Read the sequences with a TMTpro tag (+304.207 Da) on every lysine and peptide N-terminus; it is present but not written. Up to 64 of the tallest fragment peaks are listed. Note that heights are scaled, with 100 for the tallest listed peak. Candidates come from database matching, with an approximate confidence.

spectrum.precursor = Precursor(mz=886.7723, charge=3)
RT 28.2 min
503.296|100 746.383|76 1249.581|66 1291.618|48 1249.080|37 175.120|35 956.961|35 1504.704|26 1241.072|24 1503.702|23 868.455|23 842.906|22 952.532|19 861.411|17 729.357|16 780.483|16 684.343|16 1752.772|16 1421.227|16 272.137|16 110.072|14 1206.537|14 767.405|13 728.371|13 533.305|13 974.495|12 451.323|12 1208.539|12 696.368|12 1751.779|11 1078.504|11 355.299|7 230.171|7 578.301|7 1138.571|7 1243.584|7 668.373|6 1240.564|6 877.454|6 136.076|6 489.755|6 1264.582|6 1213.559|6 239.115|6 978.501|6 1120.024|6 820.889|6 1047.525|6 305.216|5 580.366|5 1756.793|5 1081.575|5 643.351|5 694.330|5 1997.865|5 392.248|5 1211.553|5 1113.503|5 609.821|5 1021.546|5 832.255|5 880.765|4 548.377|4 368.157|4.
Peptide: NNYATMRPDSTEIDQDTINR - almost certain
Mods: only the fixed ones
Elemental formula: C103[13C]7H177N31[15N]2O41S
Precursor mass error: +10.3 ppm
Explained intensity: 59%
Cleavages seen: 11 of 19
Protein: Collagen alpha-2(VI) chain (Col6a2, Q02788)
Protein's organism: Mus musculus
Neutral mass: 2657.295 Da
Order taken from the database: N1-N2, M6-R7, P8-D9, S10-E12, Q15-D16, T17-N19
Peak annotations:
503.296|100[y4+] 746.383|76[y6+] 1249.581|66[?] 1291.618|48[y11+] 1249.080|37[?] 175.120|35[y1+] 956.961|35[b14++] 1504.704|26[y13+ isotope] 1241.072|24[?] 1503.702|23[y13+] 868.455|23[b5+] 842.906|22[b12++] 952.532|19[?] 861.411|17[y7+] 729.357|16[y6-NH3+] 780.483|16[?] 684.343|16[b9++] 1752.772|16[?] 1421.227|16[?] 272.137|16[y2-NH3+] 110.072|14[?] 1206.537|14[?] 767.405|13[b4+] 728.371|13[y6-H2O+] 533.305|13[b2+] 974.495|12[y8+] 451.323|12[?] 1208.539|12[?] 696.368|12[b3+] 1751.779|11[?] 1078.504|11[b16++] 355.299|7[?] 230.171|7[?] 578.301|7[b7++] 1138.571|7[b7-NH3+] 1243.584|7[?] 668.373|6[a3+] 1240.564|6[?] 877.454|6[?] 136.076|6[imm. Y] 489.755|6[?] 1264.582|6[?] 1213.559|6[?] 239.115|6[?] 978.501|6[?] 1120.024|6[b17-H2O++] 820.889|6[?] 1047.525|6[?] 305.216|5[tag ion] 580.366|5[?] 1756.793|5[?] 1081.575|5[?] 643.351|5[?] 694.330|5[?] 1997.865|5[?] 392.248|5[?] 1211.553|5[?] 1113.503|5[?] 609.821|5[?] 1021.546|5[?] 832.255|5[?] 880.765|4[precursor-H2O+++] 548.377|4[?] 368.157|4[?].

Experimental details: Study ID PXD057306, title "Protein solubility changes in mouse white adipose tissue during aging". The sample material stems from Mus musculus. Digestion enzyme: trypsin. MS/MS on Q Exactive HF, fragmentation by HCD.